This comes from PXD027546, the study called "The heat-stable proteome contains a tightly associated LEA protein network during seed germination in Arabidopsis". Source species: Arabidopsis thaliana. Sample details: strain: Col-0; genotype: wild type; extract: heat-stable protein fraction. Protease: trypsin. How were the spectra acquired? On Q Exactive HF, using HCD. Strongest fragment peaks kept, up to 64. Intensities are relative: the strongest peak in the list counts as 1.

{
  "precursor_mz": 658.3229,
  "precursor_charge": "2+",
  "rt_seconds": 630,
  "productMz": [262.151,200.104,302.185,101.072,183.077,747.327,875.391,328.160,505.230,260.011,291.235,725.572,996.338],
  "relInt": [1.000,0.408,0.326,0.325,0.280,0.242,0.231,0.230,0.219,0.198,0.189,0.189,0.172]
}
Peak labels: 262.151 is y_2, 200.104 is b_2, 101.072 is Q immonium, 183.077 is b_2-NH3, 747.327 is y_6, 875.391 is y_7, 328.160 is b_3, 505.230 is y_4
Sequences that fit: {"AQQLQNQQDSR": "secure, 99%"}
Modified residues: none; Molecular formula: C51H86N20O21; Intensity explained: 73%; Bond coverage: 6 of 10; Cleavage: one end was not made by the enzyme